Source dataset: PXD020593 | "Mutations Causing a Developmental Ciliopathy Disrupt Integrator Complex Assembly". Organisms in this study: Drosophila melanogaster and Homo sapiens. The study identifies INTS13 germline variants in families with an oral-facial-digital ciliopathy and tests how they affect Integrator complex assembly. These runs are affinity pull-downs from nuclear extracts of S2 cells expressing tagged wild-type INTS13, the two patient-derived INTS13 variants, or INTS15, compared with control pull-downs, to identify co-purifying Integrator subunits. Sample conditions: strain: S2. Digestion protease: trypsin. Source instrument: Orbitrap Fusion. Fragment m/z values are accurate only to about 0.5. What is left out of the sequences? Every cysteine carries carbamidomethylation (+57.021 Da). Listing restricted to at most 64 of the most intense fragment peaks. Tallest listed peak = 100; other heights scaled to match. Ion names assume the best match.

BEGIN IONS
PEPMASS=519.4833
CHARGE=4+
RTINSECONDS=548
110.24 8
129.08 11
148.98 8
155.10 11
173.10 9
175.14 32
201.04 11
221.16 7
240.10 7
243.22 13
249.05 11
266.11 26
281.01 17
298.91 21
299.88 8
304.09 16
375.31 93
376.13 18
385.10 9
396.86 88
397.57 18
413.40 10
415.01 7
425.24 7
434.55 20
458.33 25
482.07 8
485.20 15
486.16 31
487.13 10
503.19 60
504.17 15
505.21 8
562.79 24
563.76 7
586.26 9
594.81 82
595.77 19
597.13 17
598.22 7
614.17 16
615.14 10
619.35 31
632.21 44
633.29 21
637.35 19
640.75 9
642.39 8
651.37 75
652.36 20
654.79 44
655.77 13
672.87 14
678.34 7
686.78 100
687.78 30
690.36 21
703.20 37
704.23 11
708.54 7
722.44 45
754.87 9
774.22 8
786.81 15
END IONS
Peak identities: 175.14 (y1), 304.09 (y2), 503.19 (y4), 632.21 (y5), 703.20 (y6), 774.22 (y7), 637.35 (y11(2+)), 425.24 (y11(3+)), 266.11 (b2), 594.81 (b9(2+)), 396.86 (b9(3+)), 651.37 (b10(2+)), 686.78 (b11(2+)), 722.44 (b12(2+)), 786.81 (b13(2+)), 485.20 (y4-H2O), 249.05 (b2-NH3), 385.10 (b3-H2O), 642.39 (b10-H2O(2+)), 375.31 (y3 or a3), 504.17 (y4+i), 633.29 (y5+i), 704.23 (y6+i)
First choice: HQHM(ox)HDRDDLAAEQAER
Reliability: high, 99%
Not ruled out: none in contention
PTMs: oxidation on M4 | Chemical formula: C82H127N31O31S | Theoretical neutral mass: 2073.9035 Da | Intensity explained: 58% | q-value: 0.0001 | From protein: FACT complex subunit spt16 (dre4, Q8IRG6) | Taxon: Drosophila melanogaster | Measured neutral mass: 2073.904 Da | Order not fixed by the main ion series: H1-Q2, H3-D6, R7-D9, Q14-A15